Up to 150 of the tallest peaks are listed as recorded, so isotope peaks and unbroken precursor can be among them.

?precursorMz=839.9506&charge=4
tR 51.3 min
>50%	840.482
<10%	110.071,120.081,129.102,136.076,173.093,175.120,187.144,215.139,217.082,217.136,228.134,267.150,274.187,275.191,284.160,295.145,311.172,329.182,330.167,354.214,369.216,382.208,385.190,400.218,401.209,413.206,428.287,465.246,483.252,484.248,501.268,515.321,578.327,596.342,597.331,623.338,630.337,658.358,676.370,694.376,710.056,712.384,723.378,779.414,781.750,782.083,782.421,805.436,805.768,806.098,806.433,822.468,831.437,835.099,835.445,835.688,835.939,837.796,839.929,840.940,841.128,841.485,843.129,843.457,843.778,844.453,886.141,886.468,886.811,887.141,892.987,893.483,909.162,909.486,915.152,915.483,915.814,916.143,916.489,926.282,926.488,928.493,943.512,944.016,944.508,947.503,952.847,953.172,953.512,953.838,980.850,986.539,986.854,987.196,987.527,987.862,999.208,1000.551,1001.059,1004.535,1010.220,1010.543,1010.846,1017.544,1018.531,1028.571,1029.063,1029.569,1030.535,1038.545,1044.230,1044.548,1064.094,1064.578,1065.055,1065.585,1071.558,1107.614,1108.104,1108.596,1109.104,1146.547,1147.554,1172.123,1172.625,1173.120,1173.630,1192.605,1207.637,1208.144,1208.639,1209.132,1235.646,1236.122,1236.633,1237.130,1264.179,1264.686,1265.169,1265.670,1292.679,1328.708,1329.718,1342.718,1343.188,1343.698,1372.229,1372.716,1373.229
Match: GGLTATLSEIAESAGLTVKLNEMSIPVREDVR
Estimated probability: 99%
Matched intensity: 35%
Backbone bonds with an ion: 18 of 31
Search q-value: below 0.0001
Protein match: Hydrogenase expression/formation protein HypE (Amuc_1402, B2UKV3)
Location: 231-262
Order taken from the database: G1-L3, G15-T17, L20-P26, V27-D30
Fragment matches: 173.093 -> TA internal | 175.120 -> y1 | 187.144 -> LT-CO internal | 215.139 -> LT internal | 217.082 -> SE internal | 228.134 -> b3 | 274.187 -> y2 | 275.191 -> y2+i | 311.172 -> b4-H2O | 329.182 -> b4 | 330.167 -> LSE internal | 382.208 -> b5-H2O | 400.218 -> b5 | 483.252 -> b6-H2O | 501.268 -> b6 | 596.342 -> b7-H2O | 779.414 -> y13²⁺ | 781.750 -> y21³⁺ | 782.083 -> y21³⁺+i | 782.421 -> y21³⁺+2i | 805.436 -> y22³⁺ | 805.768 -> y22³⁺+i | 806.098 -> y22³⁺+2i | 806.433 -> y22³⁺+3i | 835.445 -> parent-H2O⁴⁺ | 835.688 -> parent-NH3⁴⁺ | 835.939 -> parent-NH3⁴⁺+i | 843.129 -> y23³⁺ | 843.457 -> y14²⁺ | 886.141 -> y24³⁺ | 886.468 -> y24³⁺+i | 892.987 -> y15²⁺ | 893.483 -> y15²⁺+i | 915.152 -> y25³⁺ | 915.483 -> y25³⁺+i | 915.814 -> y25³⁺+2i | 916.143 -> y25³⁺+3i | 943.512 -> b10 | 944.508 -> b10+i | 952.847 -> y26³⁺ | 986.539 -> y27³⁺ | 1010.220 -> y28³⁺ | 1028.571 -> y18²⁺ | 1064.094 -> y19²⁺ | 1107.614 -> y20²⁺ | 1172.123 -> y21²⁺ | 1172.625 -> y21²⁺+i | 1173.120 -> y21²⁺+2i | 1173.630 -> y21²⁺+3i | 1207.637 -> y22²⁺ | 1208.144 -> y22²⁺+i | 1208.639 -> y22²⁺+2i | 1209.132 -> y22²⁺+3i | 1235.646 -> b25-NH3²⁺ | 1264.179 -> y23²⁺ | 1264.686 -> y23²⁺+i | 1292.679 -> b26²⁺ | 1328.708 -> y24²⁺ | 1372.229 -> y25²⁺

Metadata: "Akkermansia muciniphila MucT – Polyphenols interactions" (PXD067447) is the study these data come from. Species sampled: Akkermansia muciniphila ATCC BAA-835. Enzyme used for proteolysis: trypsin. Run on Orbitrap Exploris 480, fragmented with HCD.